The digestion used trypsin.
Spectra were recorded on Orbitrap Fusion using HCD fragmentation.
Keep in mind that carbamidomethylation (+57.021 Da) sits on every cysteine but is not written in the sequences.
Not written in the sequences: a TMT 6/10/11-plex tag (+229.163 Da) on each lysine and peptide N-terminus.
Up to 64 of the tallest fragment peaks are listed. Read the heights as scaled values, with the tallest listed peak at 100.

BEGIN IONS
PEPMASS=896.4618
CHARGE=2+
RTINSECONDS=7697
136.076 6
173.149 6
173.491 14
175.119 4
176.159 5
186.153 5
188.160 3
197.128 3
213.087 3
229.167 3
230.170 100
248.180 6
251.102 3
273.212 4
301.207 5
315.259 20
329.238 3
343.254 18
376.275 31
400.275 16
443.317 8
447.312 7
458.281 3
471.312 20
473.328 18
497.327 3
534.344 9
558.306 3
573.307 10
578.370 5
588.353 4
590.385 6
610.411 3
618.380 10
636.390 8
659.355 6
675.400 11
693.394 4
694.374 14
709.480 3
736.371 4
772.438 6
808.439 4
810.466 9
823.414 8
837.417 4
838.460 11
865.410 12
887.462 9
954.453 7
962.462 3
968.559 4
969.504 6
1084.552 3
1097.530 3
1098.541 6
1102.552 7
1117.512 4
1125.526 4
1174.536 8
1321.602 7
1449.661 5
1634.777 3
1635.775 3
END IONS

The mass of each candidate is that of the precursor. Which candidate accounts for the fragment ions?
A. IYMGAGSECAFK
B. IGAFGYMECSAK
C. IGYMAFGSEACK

Best fit: B
Series b and y, matched ions: 5 for A, 18 for B and 8 for C.

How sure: very strong
Peak identities:
  230.170 whole tag
  376.275 y1
  315.259 a1
  471.312 b3
  343.254 b1
  400.275 b2
  694.374 y4
  838.460 b6
  675.400 b5
  618.380 b4
  887.462 parent-H2O²⁺
  810.466 a6
  534.344 y3
  823.414 y5
  1174.536 y8
  443.317 a3
  447.312 y2
  954.453 y6
  1321.602 y9
  1098.541 b8
  136.076 imm(Y)
  969.504 b7
  590.385 a4
  1449.661 y11
  1117.512 y7
Probably mixed in: VEDYEPYPDDGM(ox)GYGDYPK (3+), giving b2 458.281, y2 473.328, b3 573.307, y3 636.390, b4 736.371, y5 808.439, b5 865.410, b6 962.462, b7 1125.526